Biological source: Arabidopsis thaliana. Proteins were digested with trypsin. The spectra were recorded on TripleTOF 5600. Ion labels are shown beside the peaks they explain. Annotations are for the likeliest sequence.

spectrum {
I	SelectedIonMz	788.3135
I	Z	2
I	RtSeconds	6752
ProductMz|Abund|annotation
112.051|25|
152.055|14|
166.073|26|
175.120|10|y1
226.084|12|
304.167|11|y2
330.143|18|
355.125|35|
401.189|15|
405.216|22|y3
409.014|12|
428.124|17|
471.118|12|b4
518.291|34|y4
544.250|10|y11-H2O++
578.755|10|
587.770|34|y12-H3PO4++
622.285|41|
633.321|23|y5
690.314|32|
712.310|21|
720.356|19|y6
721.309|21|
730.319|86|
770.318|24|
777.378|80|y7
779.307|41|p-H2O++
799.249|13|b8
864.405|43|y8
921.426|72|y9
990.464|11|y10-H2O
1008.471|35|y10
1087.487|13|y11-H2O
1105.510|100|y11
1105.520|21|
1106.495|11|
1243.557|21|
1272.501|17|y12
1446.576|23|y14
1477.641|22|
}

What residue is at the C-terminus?
Residue: arginine (R).

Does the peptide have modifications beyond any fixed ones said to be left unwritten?
Yes. Mods: acetylation on the N-terminus and phosphorylation on S4.

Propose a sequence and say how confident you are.
* [+42.0106]-SSSS[+79.9663]PSGSGSDLTER	98%

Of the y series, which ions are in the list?
y1, y2, y3, y4, y5, y6, y7, y8, y9, y10, y11, y12 and y14.

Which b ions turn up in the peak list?
b4 and b8.

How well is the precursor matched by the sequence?
Error in ppm: +1.7 (calculated m/z 788.3121).